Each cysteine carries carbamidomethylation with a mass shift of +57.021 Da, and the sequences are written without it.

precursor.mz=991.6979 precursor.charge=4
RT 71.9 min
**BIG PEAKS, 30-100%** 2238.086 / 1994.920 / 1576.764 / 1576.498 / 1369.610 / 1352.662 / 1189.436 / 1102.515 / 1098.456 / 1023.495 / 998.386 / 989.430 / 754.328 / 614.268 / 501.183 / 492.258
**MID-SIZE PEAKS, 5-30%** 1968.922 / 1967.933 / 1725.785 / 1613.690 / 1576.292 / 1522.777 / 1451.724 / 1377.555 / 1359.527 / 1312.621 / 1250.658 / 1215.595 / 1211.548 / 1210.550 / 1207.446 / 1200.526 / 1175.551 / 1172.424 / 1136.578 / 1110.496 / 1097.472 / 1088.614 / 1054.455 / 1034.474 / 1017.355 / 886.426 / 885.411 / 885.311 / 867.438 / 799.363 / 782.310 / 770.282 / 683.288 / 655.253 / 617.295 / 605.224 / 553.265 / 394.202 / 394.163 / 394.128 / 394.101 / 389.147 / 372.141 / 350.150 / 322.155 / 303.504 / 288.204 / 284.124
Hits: {"IDCTDNGDGSATVAYWPTAPGEYAVHILCNDENIPK": 0.90}
PTMs: only the fixed ones
Elemental formula: C171H255N45O60S2
Theoretical neutral mass: 3962.7727 Da
Precursor mass error: -2.6 ppm
Bonds covered: 12 of 35
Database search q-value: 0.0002
Precursor neutral mass: 3962.762 Da
Order not shown by the fragments: I1-C3, T4-D5, N6-T12, V13-A14, Y15-W16, P17-A19, P20-Y23, C29-K36
Peak annotations: 1352.66 is y11, 2238.09 is y20, 1189.44 is b12-H2O, 1102.52 is y9, 989.43 is y8, 1215.60 is y10, 1968.92 is y17, 284.12 is internal PGE, 1522.78 is y13, 1377.56 is b14, 1451.72 is y12, 1207.45 is b12, 617.30 is internal PGEYAV, 605.22 is b5, 1359.53 is b14-H2O, 1017.36 is b10-H2O, 389.15 is b3

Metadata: This sample is of Schistosoma mansoni origin. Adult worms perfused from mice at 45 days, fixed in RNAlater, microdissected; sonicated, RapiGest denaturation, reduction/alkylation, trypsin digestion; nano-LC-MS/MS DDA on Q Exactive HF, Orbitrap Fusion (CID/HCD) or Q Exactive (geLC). Experimental condition: material: esophageal fragment; time: adult, 45 days after mouse infection. The enzyme used for digestion was trypsin.